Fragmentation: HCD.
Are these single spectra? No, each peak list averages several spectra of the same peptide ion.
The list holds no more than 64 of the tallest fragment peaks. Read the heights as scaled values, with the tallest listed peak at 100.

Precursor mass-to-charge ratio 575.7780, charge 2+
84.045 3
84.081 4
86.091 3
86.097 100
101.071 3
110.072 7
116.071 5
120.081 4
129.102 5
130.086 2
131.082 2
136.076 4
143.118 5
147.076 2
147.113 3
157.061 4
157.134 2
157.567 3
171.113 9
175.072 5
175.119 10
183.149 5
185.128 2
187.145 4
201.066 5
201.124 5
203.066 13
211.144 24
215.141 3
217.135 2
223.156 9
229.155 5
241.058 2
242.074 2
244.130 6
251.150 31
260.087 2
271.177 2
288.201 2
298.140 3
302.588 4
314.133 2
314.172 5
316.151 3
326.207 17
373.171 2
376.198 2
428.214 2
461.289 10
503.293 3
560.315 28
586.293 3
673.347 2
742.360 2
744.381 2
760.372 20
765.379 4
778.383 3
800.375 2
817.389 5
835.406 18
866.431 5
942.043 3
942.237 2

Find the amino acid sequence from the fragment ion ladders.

The precursor has m/z 575.7780 and charge 2+, which gives a neutral mass of 1149.541 Da.

The y ions, taken from the C-terminus, build up from water plus a proton (19.018):
y1 175.119: +156.101 = R
y2 288.201: +113.082 = L/I
y4 503.293: +215.092 = a gap that may be N + T, or Q + S (this step gives no order)
y5 560.315: +57.022 = G
y(n) 778.383: +218.068 = a gap that may be A + M(+15.99), or M + S (this step gives no order)
y(n) 835.406: +57.023 = G
Intact peptide (MH+) less the final y ion: 315.14 = a gap (residues unknown)

Stepping through the b ions from the N-terminus, beginning from a proton (1.007):
b2 203.066: +202.059 = a gap that may be A + M, or C + V, or D + S (this step gives no order)
b3 316.151: +113.085 = L/I
b4 373.171: +57.020 = G

That gives [202.059 Da]LG[218.068 Da]G[215.092 Da]LR; these steps do not settle the rest. Any L could be I.

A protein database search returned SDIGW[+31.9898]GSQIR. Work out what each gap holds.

SD accounts for the 202.059 gap (calc. 202.059).
W[+31.9898] accounts for the 218.068 gap (calc. 218.069).
SQ accounts for the 215.092 gap (calc. 215.091).
The whole peptide comes to 1149.541 Da, against 1149.541 measured.

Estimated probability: 99%
Identified fragments: Imm-L/I (86.097), y(5) (560.315), y(6)-H2O (760.372), y(7) (835.406), b(2) (203.066), y(1) (175.119), internal-IG (171.113), y(7)-H2O (817.389), internal-IG-CO (143.118), a(2) (175.072), Imm-Q (101.071), Imm-Q-NH3 (84.045), y(6) (778.383), b(3)-H2O (298.140), b(3) (316.151), y(4) (503.293), y(2) (288.201), b(4) (373.171), y(2)-NH3 (271.177)